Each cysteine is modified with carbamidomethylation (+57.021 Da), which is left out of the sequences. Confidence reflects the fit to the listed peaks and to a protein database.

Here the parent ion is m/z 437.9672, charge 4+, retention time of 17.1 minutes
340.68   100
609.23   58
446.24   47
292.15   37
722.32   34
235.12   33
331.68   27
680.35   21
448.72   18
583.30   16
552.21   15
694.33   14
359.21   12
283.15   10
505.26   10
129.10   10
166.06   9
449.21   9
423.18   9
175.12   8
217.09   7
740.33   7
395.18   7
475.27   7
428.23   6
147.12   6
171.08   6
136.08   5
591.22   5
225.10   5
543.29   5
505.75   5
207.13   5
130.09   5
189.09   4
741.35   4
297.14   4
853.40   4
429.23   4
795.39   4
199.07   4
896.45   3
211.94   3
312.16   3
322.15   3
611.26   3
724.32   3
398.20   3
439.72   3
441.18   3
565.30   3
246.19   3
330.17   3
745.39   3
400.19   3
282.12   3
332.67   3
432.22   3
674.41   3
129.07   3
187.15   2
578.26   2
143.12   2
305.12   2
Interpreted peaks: 175.12 = y1, 359.21 = y3, 446.24 = y4, 583.30 = y5, 292.15 = y5++, 680.35 = y6, 340.68 = y6++, 795.39 = y7, 896.45 = y8, 448.72 = y8++, 505.26 = y9++, 217.09 = b2, 441.18 = b4, 740.33 = b7, 428.23 = y4-H2O, 283.15 = y5-H2O++, 331.68 = y6-H2O++, 439.72 = y8-H2O++, 199.07 = b2-H2O, 552.21 = b5-H2O, 609.23 = b6-H2O, 305.12 = b6-H2O++, 722.32 = b7-H2O, 189.09 = a2, 207.13 = internal-PH-CO, 225.10 = internal-SH, 235.12 = internal-PH, 322.15 = internal-PHS
Candidate peptides:
#1 ESSHEGLITDPHSPSR, 0.99
Modifications: none; Mass error: +15.5 ppm; Matched intensity: 75%; Species: Homo sapiens; Observed mass: 1747.840 Da; Specificity: one end was not made by the enzyme; Residues the ladder does not order: E1-S2, S3-H4, E5-L7, P14-S15

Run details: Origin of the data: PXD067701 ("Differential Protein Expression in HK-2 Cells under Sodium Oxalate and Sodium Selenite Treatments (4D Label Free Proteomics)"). Origin (species): Homo sapiens. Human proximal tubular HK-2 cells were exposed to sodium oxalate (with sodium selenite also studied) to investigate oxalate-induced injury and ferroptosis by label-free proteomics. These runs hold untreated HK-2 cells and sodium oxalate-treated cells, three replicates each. Recorded for this sample: strain: HK-2; material: cells. Digestion: trypsin. Measured on Q Exactive (HCD).